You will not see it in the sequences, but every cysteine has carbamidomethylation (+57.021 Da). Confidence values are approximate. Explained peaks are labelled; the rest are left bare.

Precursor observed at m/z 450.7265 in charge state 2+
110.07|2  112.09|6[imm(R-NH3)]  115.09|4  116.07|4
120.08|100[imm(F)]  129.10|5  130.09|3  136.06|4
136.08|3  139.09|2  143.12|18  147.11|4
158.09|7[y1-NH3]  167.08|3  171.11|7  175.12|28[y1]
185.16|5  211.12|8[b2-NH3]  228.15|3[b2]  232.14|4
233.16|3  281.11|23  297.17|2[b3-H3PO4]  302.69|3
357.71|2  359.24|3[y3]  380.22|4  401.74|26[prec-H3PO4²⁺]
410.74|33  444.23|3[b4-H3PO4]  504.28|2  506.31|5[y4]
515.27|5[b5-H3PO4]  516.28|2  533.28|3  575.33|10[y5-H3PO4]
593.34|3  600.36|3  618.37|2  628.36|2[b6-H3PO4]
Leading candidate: ARS(+79.97)FAIR
Chance of being right: 99%
Modifications: phosphorylation on S3; Elemental formula: C36H62N13O12P; Calculated monoisotopic mass: 899.4379 Da; Backbone bonds with an ion: 4 of 6; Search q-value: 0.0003; Source protein: non-specific serine/threonine protein kinase (stk-12, Q7S2I4); Location: 322-328; Protein's organism: Neurospora crassa; Measured neutral mass: 899.438 Da

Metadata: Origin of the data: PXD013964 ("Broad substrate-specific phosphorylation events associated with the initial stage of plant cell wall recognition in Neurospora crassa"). The sample under study is from Neurospora crassa. Proteolysis: trypsin. Instrument of acquisition: Q Exactive.